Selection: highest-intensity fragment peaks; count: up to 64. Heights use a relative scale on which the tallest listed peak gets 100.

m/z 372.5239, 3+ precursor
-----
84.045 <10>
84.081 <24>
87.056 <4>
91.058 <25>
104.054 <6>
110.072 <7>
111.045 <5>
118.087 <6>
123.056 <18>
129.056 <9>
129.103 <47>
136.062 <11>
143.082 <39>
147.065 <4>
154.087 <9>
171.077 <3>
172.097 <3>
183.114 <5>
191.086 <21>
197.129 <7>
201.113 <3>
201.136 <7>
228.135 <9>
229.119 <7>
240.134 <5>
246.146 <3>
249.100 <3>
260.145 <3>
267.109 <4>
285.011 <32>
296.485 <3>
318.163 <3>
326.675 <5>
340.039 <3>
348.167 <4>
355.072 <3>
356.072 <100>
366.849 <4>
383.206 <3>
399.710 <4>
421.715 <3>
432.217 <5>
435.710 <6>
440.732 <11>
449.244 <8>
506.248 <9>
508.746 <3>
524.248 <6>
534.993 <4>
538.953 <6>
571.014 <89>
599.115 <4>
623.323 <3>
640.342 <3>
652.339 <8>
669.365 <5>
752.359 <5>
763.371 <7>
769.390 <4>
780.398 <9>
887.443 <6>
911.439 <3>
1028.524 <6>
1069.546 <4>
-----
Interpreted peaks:
118.087 → y1+
246.146 → y2+
383.206 → y3+
640.342 → y5+
769.390 → y6+
449.244 → y7++
1028.524 → y8+
435.710 → b7++
228.135 → y2-H2O+
229.119 → y2-NH3+
623.323 → y5-NH3+
752.359 → y6-NH3+
440.732 → y7-NH3++
506.248 → y8-NH3++
191.086 → a2+
366.849 → parent-NH3+++
84.045 → E-H2O immonium
84.081 → K-NH3 immonium
104.054 → M immonium
110.072 → H immonium
Candidates:
* SMKEKEHQV, 0.99
Modified residues: none | Elemental formula: C46H78N14O16S | Share of listed intensity explained: 23% | Bond coverage: 7 of 8 | Organism: Homo sapiens | Precursor neutral mass: 1114.550 Da | Residues whose order the peaks leave open: K5-E6

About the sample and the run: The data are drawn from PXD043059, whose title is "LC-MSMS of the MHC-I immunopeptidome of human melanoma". The sample analysed here came from Homo sapiens. Experimental condition: extract: MHC class I immunoprecipitated peptides. Keep in mind that nobody digested this sample with a protease before measuring it. These spectra were measured on orbitrap.